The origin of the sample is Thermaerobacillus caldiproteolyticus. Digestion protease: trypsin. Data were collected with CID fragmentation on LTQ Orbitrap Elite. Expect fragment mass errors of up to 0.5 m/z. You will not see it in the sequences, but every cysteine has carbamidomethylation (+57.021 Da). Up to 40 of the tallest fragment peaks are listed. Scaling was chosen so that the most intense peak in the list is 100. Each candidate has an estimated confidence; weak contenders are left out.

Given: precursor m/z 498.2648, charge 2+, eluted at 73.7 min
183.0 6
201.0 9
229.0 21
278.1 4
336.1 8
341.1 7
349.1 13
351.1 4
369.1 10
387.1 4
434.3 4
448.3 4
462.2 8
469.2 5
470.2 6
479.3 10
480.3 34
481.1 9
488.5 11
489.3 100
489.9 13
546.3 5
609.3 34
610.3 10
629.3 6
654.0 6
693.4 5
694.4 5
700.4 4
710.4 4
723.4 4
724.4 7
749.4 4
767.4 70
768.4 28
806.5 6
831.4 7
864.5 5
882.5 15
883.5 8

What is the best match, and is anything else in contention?
LDGTFIAMK, high

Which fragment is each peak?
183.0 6 none
201.0 9 a2+
229.0 21 b2+
278.1 4 y2+
336.1 8 none
341.1 7 none
349.1 13 y3+
351.1 4 none
369.1 10 b4-H2O+
387.1 4 b4+
434.3 4 none
448.3 4 none
462.2 8 y4+
469.2 5 none
470.2 6 none
479.3 10 none
480.3 34 none
481.1 9 none
488.5 11 none
489.3 100 precursor-H2O++
489.9 13 none
546.3 5 none
609.3 34 y5+
610.3 10 y5+ 13C
629.3 6 b6-H2O+
654.0 6 none
693.4 5 y6-NH3+
694.4 5 none
700.4 4 b7-H2O+
710.4 4 y6+
723.4 4 none
724.4 7 none
749.4 4 y7-H2O+
767.4 70 y7+
768.4 28 y7+ 13C
806.5 6 none
831.4 7 b8-H2O+
864.5 5 y8-H2O+
882.5 15 y8+
883.5 8 y8+ 13C

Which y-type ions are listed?
y2, y3, y4, y5, y6, y7 and y8.

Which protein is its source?
Ribosomal RNA small subunit methyltransferase G (rsmG, A0A7V9Z5A6), residues 165 to 173.

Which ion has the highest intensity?
m/z 489.3 is precursor-H2O++: the whole peptide after loss of water.